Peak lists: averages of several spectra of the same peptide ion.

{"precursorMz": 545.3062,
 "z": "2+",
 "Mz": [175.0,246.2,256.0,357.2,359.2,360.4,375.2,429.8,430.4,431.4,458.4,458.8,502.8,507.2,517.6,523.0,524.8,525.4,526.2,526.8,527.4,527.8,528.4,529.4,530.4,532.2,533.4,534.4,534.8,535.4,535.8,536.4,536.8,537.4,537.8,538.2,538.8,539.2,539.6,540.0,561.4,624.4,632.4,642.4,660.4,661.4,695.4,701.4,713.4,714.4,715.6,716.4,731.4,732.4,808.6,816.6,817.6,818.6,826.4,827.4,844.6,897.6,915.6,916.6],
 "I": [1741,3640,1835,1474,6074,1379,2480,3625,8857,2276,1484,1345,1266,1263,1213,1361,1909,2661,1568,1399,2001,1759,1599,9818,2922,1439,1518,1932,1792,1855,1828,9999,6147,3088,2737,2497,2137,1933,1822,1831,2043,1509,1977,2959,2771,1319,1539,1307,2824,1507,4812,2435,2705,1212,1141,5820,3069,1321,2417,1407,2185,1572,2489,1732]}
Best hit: SSVTWVALAR
Assignment confidence: 0.99
Chemical formula: C49H80N14O14
Calculated mass: 1088.5978 Da
Order not fixed by the main ion series: S1-V3, A9-R10
Matched peaks:
ion	m/z
b2 or y1	175.0
y2 or a3	246.2
b4-H2O	357.2
y3	359.2
y3 iso1	360.4
b4	375.2
y4	430.4
y4 iso1	431.4
y5	529.4
y5 iso1	530.4
prec-H2O 2+	536.4
b5	561.4
b6-H2O	642.4
b6	660.4
b6 iso1	661.4
b7-H2O	713.4
b7-H2O iso1	714.4
y6	715.6
y6 iso1	716.4
b7	731.4
b7 iso1	732.4
y7	816.6
y7 iso1	817.6
b8	844.6
b9-H2O or y8-H2O	897.6
y8 or b9	915.6

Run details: Taxon: Danio rerio. Fragmentation was carried out by CID. Fragment tolerance: 0.5 m/z.